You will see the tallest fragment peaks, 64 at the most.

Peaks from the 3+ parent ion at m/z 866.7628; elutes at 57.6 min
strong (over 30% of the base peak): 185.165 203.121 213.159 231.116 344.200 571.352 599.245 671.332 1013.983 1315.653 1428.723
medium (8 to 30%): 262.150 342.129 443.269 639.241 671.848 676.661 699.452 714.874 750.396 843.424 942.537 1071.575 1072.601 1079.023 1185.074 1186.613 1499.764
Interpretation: MVLVEPEDWAIEDENEKPLVSR
Confidence: 99%
Other candidates: none
Modified residues: none; Molecular formula: C114H180N28O39S; Mass error: -0.7 ppm; Share of listed intensity explained: 87%; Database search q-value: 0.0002; Source protein: ATP-dependent DNA helicase PIF1 (PIF1, P07271); Protein positions: 670-691; Organism: Saccharomyces cerevisiae; Neutral mass: 2597.267 Da; Order not fixed by the main ion series: M1-V2, P6-D8, N15-E16, P18-V20, S21-R22
Peak annotations:
| m/z | ion |
|---|---|
| 185.165 | internal VL-28 |
| 203.121 | a2 |
| 213.159 | internal VL |
| 231.116 | b2 |
| 262.150 | y2 |
| 342.129 | internal PED |
| 344.200 | b3 |
| 443.269 | b4 |
| 571.352 | y5 |
| 599.245 | internal PEDWA |
| 699.452 | y6 |
| 714.874 | y12^2 |
| 750.396 | y13^2 |
| 843.424 | y14^2 |
| 942.537 | y8 |
| 1013.983 | y17^2 |
| 1071.575 | y9 |
| 1186.613 | y10 |
| 1315.653 | y11 |
| 1428.723 | y12 |
| 1499.764 | y13 |

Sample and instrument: Sample organism: Saccharomyces cerevisiae. Proteins were subjected to digestion with trypsin. Spectra were recorded on Q Exactive using HCD fragmentation.